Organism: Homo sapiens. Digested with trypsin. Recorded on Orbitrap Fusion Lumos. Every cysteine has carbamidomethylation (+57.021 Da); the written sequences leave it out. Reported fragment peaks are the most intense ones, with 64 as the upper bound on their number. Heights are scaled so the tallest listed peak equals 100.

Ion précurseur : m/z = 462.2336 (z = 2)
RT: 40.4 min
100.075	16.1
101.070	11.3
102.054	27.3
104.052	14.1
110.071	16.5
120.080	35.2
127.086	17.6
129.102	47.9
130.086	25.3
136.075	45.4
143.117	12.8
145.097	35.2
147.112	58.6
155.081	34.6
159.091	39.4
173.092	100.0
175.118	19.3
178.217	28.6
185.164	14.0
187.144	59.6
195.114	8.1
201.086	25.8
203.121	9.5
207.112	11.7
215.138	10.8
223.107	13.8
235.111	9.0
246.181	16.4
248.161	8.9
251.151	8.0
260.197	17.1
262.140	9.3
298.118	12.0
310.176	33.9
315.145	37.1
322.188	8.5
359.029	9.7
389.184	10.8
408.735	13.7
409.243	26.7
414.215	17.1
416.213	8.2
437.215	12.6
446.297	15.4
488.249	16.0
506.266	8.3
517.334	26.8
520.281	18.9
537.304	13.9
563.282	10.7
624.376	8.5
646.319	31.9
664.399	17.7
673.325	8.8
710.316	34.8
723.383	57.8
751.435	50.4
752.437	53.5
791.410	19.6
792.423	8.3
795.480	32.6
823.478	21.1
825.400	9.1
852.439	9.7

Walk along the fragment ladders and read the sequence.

The 2+ precursor ion, m/z 462.2336, has neutral mass 922.453 Da.

Here is the y series, read from the C-terminus and starting from water plus a proton (19.018):
y1 147.112: +128.094 = K
y2 310.176: +163.064 = Y
y3 409.243: +99.067 = V
y4 537.304: +128.061 = Q
y5 723.383: +186.079 = W
End of the y ladder to MH+: 200.08 = a mass that would fit A + E

So far the sequence reads {200.08}WQVYK, with masses in place of the unread parts.

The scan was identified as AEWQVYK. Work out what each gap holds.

200.08: AE, 200.080 by calculation
The peptide's calculated mass is 922.455 Da.

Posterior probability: 0.99
Assigned peaks: a2 at 173.092, y1 at 147.112, y5 at 723.383, y1-H2O at 129.102, imm Y at 136.075, imm W at 159.091, y2 at 310.176, imm E at 102.054, y3 at 409.243, b2 at 201.086, y1-NH3 at 130.086, y4-NH3 at 520.281, int WQV at 414.215, y4 at 537.304, imm Q at 101.070